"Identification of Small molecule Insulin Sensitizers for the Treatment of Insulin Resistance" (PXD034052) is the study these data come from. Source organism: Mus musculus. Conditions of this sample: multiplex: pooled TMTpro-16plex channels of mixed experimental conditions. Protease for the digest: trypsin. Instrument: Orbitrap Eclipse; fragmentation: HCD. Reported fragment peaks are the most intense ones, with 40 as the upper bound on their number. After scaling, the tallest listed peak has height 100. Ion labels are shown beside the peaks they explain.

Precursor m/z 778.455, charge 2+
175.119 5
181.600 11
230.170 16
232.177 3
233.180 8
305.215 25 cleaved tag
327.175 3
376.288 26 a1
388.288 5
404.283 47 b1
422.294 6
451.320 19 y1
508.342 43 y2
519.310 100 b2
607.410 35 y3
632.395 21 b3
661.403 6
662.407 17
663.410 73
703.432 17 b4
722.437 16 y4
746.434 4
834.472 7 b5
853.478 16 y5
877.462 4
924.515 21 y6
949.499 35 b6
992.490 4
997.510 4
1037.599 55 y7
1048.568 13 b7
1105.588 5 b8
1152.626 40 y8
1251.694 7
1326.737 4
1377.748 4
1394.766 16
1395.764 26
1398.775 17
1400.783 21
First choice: [TMTpro]-VN[Deamidated]LAMDVGK[TMTpro] (99%)
Elemental formula: C56[13C]14H120N12[15N]4O20S
Calculated mass: 1554.8937 Da
Bonds covered: 8 of 8
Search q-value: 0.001
From protein: Pyruvate kinase PKM (Pkm, P52480)
Organism: Mus musculus
Order taken from the database: none